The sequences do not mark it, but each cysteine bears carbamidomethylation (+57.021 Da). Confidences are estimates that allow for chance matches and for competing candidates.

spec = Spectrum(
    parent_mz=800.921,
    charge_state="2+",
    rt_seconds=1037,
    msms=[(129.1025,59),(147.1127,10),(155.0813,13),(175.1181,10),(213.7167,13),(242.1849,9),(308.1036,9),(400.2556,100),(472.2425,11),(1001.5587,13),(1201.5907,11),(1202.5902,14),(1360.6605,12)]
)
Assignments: 129.1025 y1-H2O | 147.1127 y1 | 155.0813 internal PG | 242.1849 b2 | 400.2556 y4 | 472.2425 b4 | 1201.5907 b10 | 1202.5902 b10 13C
Potential peptides:
* KLDDEGKQWTPGVK (prob. 0.75)
* KLDEDGKQWTPGVK (prob. 0.15)
Neutral mass: 1599.827 Da

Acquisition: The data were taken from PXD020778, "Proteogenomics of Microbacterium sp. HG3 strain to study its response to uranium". The sample was taken from Microbacterium sp. The study examines the proteome of Microbacterium sp. HG3 exposed to 10 µM uranyl nitrate compared with unexposed control cultures. Samples were taken 30 min, 4 h and 24 h after exposure, and spectra were searched against a protein database derived from the strain's complete genome. Recorded for this sample: strain: HG3. Enzyme: trypsin. The measurements were made on Q Exactive HF.